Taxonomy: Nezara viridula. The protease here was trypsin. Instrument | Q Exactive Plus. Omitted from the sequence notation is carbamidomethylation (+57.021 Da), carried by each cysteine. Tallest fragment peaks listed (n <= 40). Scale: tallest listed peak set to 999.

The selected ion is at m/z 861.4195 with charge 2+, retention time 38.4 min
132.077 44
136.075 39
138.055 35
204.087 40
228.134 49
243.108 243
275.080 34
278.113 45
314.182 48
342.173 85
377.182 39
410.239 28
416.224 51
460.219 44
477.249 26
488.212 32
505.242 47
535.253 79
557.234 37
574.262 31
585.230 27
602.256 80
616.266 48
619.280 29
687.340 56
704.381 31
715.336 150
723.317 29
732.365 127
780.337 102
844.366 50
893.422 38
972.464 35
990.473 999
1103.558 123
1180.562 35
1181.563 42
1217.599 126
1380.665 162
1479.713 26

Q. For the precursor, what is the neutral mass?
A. Subtract 1.00728 from the m/z and multiply the result by 2: 1720.824 Da.

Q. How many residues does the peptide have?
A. 16 amino acid residues.

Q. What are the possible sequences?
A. GGQVYNIPLGGMCVEK
Conf.: near certain

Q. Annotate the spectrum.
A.
990.47,y9
243.11,b3
1380.67,y12
715.34,b7-NH3
732.37,b7
1217.60,y11
1103.56,y10
780.34,y7
342.17,b4
602.26,b6-NH3
535.25,y4
228.13,int QV
314.18,a4
505.24,b5
278.11,int YN
377.18,int VYN
136.08,imm(Y)
893.42,y8
972.46,y9-H2O
488.21,b5-NH3
619.28,b6
723.32,y6